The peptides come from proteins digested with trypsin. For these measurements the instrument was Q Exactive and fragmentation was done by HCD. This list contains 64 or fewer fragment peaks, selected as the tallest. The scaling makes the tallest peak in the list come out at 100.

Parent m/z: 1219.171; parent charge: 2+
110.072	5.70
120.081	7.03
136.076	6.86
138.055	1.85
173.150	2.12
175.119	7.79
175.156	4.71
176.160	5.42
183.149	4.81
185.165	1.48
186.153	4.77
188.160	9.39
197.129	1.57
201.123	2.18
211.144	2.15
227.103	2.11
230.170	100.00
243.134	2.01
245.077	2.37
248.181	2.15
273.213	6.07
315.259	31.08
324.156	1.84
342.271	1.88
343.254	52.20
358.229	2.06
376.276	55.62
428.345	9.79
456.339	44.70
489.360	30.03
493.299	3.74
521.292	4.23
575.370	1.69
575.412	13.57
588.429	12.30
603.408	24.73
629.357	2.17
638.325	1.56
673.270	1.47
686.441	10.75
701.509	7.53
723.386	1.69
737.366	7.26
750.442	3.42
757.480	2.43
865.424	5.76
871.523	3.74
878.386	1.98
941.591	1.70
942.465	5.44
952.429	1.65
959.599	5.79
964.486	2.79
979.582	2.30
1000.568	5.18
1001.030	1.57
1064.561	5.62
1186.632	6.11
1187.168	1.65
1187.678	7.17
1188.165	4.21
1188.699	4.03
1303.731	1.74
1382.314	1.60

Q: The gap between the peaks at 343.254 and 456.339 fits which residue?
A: The difference is 113.085, which corresponds to leucine or isoleucine (L/I), residue mass 113.084.

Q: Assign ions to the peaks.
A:
mz,ion
376.276,y1 +K(tmt)
489.360,y2 +I
588.429,y3 +V
701.509,y4 +L
959.599,y6 +EE
343.254,b1 +(tmt)-L
456.339,b2 +L
603.408,b3 +F
750.442,b4 +M(ox)
1064.561,b7 +ANE
941.591,y6-H2O
686.441,b4-CH4SO
757.480,b5-CH4SO
871.523,b6-CH4SO
1000.568,b7-CH4SO
1186.632,b9-CH4SO
315.259,a1
428.345,a2
575.412,a3
1187.168,p-CH4SO²⁺
243.134,internal EL
245.077,internal DE
120.081,Imm-F
230.170,whole tag

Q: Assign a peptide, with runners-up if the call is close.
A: (tmt)-LLFM(ox)ANEADLDEELVIK(tmt)
Assignment confidence: firm, 99%
Other candidates: none in contention

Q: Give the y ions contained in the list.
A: y1, y2, y3, y4 and y6.

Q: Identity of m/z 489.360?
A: m/z 489.360 represents y2, namely the last 2 residues (IK), charge 1+.

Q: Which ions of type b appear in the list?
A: b1, b2, b3, b4 and b7.